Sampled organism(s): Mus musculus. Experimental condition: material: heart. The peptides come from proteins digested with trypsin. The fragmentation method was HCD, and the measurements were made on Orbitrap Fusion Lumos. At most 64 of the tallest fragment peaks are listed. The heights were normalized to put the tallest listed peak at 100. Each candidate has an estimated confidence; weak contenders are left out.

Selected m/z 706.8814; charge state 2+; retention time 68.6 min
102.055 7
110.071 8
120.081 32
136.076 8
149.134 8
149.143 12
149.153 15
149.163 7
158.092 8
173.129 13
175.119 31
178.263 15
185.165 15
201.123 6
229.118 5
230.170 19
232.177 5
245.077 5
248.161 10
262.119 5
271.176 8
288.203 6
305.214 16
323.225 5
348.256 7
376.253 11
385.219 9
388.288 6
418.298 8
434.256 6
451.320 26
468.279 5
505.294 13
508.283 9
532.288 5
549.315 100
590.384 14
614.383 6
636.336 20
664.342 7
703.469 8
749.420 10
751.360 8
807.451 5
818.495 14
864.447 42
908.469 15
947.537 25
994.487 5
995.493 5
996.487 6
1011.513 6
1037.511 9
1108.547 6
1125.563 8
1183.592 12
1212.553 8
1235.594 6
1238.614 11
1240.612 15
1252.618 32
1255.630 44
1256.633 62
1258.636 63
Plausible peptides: {"(tmtpro)-AEMIDFNIR": "confident, 99%"}
Modified residues: a TMTpro tag on the N-terminus | Chemical formula: C56[13C]7H102N14[15N]2O18S | Theoretical neutral mass: 1411.7454 Da | Mass error: +2.0 ppm | Bonds covered: 8 of 8 | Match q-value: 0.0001 | From protein: Junctional adhesion molecule B (Jam2, Q9JI59) | Position in protein: 88-96 | Protein's organism: Mus musculus | Measured neutral mass: 1411.748 Da
Assigned peaks:
y_1	175.119
y_2	288.203
y_4	549.315
y_5	664.342
y_7	908.469
y_8	1037.511
b_1	376.253
b_2	505.294
b_3	636.336
b_4	749.420
b_5	864.447
b_6	1011.513
b_7	1125.563
y_1-NH3	158.092
y_2-NH3	271.176
y_3-NH3	385.219
y_4-NH3	532.288
a_1	348.256
immonium E	102.055
immonium F	120.081
tag ion	305.214